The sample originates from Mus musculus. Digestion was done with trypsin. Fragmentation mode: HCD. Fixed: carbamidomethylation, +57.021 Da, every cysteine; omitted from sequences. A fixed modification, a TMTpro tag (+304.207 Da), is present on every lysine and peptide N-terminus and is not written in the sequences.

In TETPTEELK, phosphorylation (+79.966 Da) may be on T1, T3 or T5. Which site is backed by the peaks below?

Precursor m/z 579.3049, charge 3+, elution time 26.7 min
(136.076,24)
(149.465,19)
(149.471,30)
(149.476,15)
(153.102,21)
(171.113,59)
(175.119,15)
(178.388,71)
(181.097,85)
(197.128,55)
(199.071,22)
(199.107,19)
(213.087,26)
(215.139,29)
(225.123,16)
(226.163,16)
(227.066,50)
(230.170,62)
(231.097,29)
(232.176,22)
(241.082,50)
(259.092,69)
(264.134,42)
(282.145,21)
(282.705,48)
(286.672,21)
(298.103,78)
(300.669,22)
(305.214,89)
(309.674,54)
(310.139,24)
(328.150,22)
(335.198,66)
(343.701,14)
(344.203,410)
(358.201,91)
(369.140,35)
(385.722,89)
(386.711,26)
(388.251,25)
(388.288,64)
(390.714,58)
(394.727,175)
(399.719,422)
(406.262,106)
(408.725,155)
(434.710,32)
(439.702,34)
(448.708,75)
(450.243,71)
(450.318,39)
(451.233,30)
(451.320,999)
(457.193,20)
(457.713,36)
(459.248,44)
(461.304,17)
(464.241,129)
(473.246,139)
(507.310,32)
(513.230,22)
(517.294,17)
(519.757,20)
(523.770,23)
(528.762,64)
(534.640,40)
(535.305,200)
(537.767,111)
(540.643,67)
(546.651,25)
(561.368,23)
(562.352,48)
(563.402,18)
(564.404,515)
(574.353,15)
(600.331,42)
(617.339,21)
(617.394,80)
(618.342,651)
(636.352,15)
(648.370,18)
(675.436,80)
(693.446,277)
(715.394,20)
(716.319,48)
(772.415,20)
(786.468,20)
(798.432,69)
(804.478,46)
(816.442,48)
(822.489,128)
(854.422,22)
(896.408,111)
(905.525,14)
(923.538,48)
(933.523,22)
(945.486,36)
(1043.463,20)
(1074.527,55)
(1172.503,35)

What is seen for b1 at 406.262 and b2 at 535.305 fits T3 and does not fit T1. Take b3 at 716.319 and y5 at 923.538: this evidence fits T3 and not T5. Assigned site T3: TET(ph)PTEELK.

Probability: 0.99
What each peak is: internal-PT-CO = 171.113, internal-PT-H2O = 181.097, internal-PT = 199.107, internal-TE-H2O = 213.087, y1++ = 226.163, internal-TE = 231.097, internal-EE-H2O = 241.082, internal-EE = 259.092, y2++ = 282.705, cleaved tag = 305.214, internal-PTE-H2O = 310.139, internal-PTE = 328.150, b1 = 406.262, y1 = 451.320, internal-PTEE = 457.193, a2 = 507.310, b2-H2O = 517.294, b2 = 535.305, prec-H3PO4+++ = 546.651, y2 = 564.404, b3-H3PO4 = 618.342, y3-H2O = 675.436, y3 = 693.446, b4-H3PO4 = 715.394, b3 = 716.319, y4-H2O = 804.478, b5-H3PO4 = 816.442, y4 = 822.489, b5-H2O = 896.408, y5-H2O = 905.525, y5 = 923.538, b6-H3PO4 = 945.486, b6 = 1043.463, b7-H3PO4 = 1074.527, b7 = 1172.503